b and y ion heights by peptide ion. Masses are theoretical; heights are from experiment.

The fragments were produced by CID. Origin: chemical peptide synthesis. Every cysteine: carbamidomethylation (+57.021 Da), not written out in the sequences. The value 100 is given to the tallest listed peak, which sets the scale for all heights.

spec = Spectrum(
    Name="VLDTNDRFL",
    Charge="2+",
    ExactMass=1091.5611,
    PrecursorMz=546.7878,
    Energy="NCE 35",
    x=np.array([213.16, 279.17, 328.19, 332.67, 383.20, 407.71, 429.23, 435.27, 440.71, 481.24, 497.25, 550.30, 658.30, 664.34, 765.39, 814.41, 880.42, 961.47, 993.50]),
    I=np.array([21, 5, 9, 1, 1, 1, 6, 7, 4, 20, 10, 1, 3, 14, 21, 7, 100, 5, 4]),
    annotation=["b2", "y2", "b3", "y5^2", "y6^2", "b7^2", "b4", "y3", "y7^2", "b8^2", "y8^2", "y4", "b6", "y5", "y6", "b7", "y7", "b8", "y8"]
)

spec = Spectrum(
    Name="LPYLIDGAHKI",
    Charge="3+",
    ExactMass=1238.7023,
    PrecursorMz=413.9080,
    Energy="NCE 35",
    x=np.array([132.10, 199.13, 211.14, 234.65, 260.20, 263.16, 320.67, 374.21, 397.26, 433.76, 468.29, 487.29, 490.76, 515.29, 525.31, 554.81, 563.82, 600.38, 640.34, 715.40, 753.43, 772.42, 843.46, 866.51, 980.52, 1029.57]),
    I=np.array([1, 1, 6, 1, 2, 19, 3, 3, 4, 4, 1, 4, 1, 56, 4, 11, 100, 2, 4, 6, 2, 1, 1, 1, 1, 1]),
    annotation=["y1", "y3^2", "b2", "y4^2", "y2", "y5^2", "y6^2", "b3", "y3", "y8^2", "y4", "b4", "b9^2", "y9^2", "y5", "b10^2", "y10^2", "b5", "y6", "b6", "y7", "b7", "b8", "y8", "b9", "y9"]
)

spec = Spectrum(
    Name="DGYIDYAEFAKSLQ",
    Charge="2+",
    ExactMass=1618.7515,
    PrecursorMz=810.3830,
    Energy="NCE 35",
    x=np.array([260.16, 336.12, 347.19, 447.24, 449.20, 475.29, 546.32, 564.23, 586.29, 637.29, 642.83, 680.81, 693.39, 724.36, 727.29, 737.35, 798.33, 822.44, 893.47, 927.37, 1056.54, 1074.44, 1145.48, 1171.56, 1273.57, 1284.65, 1360.61, 1447.71, 1473.69]),
    I=np.array([6, 17, 10, 1, 9, 57, 44, 10, 1, 5, 9, 19, 54, 8, 22, 11, 24, 36, 48, 32, 29, 30, 63, 44, 23, 10, 25, 1, 100]),
    annotation=["y2", "b3", "y3", "y8^2", "b4", "y4", "y5", "b5", "y10^2", "b11^2", "y11^2", "b12^2", "y6", "y12^2", "b6", "b13^2", "b7", "y7", "y8", "b8", "y9", "b9", "b10", "y10", "b11", "y11", "b12", "y12", "b13"]
)

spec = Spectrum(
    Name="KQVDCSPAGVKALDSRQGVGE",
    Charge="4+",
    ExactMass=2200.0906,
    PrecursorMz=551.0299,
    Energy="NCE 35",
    x=np.array([205.08, 236.13, 257.16, 304.15, 316.15, 323.17, 356.23, 359.66, 361.17, 366.69, 387.21, 390.87, 408.19, 414.55, 420.23, 424.20, 439.24, 443.71, 452.24, 471.26, 472.22, 480.74, 489.23, 490.59, 495.27, 516.26, 519.60, 521.75, 524.28, 571.63, 577.62, 580.31, 614.32, 615.96, 621.32, 629.84, 631.29, 648.99, 658.35, 677.86, 685.35, 691.67, 693.87, 718.32, 732.36, 735.37, 742.40, 785.91, 815.37, 847.39, 886.41, 943.43, 949.48, 960.47, 1031.51, 1042.50, 1258.68]),
    I=np.array([6, 1, 1, 1, 2, 1, 2, 11, 1, 1, 1, 1, 3, 1, 1, 1, 1, 7, 1, 3, 2, 1, 10, 3, 100, 2, 8, 3, 38, 8, 2, 1, 5, 3, 4, 6, 7, 5, 24, 3, 21, 11, 11, 24, 2, 7, 71, 3, 1, 1, 1, 1, 1, 1, 1, 1, 1]),
    annotation=["y2", "b4^2", "b2", "y3", "b5^2", "y6^2", "b3", "b6^2", "y4", "y7^2", "y11^3", "b11^3", "b7^2", "b12^3", "y12^3", "y8^2", "y13^3", "b8^2", "b13^3", "b4", "b9^2", "y9^2", "y5", "b14^3", "y15^3", "y10^2", "b15^3", "b10^2", "y16^3", "b16^3", "y17^3", "y11^2", "b17^3", "y18^3", "b12^2", "y12^2", "b5", "y19^3", "y13^2", "b13^2", "b20^3", "y20^3", "y14^2", "b6", "y7", "b14^2", "y15^2", "y16^2", "b7", "y8", "b8", "b9", "b18^2", "y9", "y10", "b10", "y12"]
)